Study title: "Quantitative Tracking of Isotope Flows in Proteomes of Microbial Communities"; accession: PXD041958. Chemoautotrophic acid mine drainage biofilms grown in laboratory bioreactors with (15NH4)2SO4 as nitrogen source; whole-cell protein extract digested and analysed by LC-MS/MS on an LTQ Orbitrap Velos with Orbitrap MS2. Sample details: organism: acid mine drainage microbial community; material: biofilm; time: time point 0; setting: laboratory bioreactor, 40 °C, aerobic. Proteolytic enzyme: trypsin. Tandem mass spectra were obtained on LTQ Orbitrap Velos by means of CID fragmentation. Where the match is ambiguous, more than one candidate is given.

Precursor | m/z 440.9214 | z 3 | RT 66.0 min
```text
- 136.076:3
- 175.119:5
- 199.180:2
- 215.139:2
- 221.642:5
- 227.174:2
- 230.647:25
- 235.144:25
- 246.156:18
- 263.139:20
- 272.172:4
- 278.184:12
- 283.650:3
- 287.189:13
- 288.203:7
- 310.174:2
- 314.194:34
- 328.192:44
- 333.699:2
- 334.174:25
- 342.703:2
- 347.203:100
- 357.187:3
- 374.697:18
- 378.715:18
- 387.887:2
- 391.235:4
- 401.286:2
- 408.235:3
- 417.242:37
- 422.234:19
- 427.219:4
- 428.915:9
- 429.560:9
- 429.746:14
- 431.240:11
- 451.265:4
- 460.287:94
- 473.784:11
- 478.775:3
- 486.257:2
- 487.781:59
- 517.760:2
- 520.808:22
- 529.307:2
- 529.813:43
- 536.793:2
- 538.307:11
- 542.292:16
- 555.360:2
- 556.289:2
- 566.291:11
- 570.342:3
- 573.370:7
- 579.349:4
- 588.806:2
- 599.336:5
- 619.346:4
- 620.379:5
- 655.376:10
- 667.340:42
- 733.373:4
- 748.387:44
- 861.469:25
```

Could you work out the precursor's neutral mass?
1319.742 Da [(m/z − 1.00728) × 3].

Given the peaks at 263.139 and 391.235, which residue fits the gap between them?
The gap amounts to 128.096; the matching residue is lysine (K) at residue mass 128.095.

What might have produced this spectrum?
YVKVQ(deam)EILTAR
Posterior probability: 0.98
Alternatives: -

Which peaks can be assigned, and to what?
136.076 [immonium Y] | 175.119 [y1] | 199.180 [internal-IL-CO] | 215.139 [internal-LT] | 221.642 [y4-H2O 2+] | 227.174 [internal-IL] | 230.647 [y4 2+] | 235.144 [a2] | 246.156 [y2] | 263.139 [b2] | 278.184 [y5-H2O 2+] | 287.189 [y5 2+] | 310.174 [b5 2+] | 342.703 [y6-H2O 2+] | 347.203 [y3] | 374.697 [b6 2+] | 391.235 [b3] | 422.234 [b7-H2O 2+] | 431.240 [b7 2+] | 460.287 [y4] | 478.775 [b8-H2O 2+] | 486.257 [internal-KVQ(deam)E] | 487.781 [b8 2+] | 520.808 [y9-H2O 2+] | 529.813 [y9 2+] | 538.307 [b9 2+] | 555.360 [y5-H2O] | 570.342 [y10-H2O 2+] | 573.370 [y5] | 579.349 [y10 2+] | 619.346 [b5] | 748.387 [b6] | 861.469 [b7]

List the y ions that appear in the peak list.
y1, y2, y3, y4, y5, y9 and y10.

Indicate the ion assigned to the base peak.
The ion y3 gives the peak at m/z 347.203; it corresponds to the last 3 residues (TAR), charge 1+.

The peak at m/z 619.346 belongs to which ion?
The signal at m/z 619.346 is annotated b5: the first 5 residues (YVKVQ), charge 1+.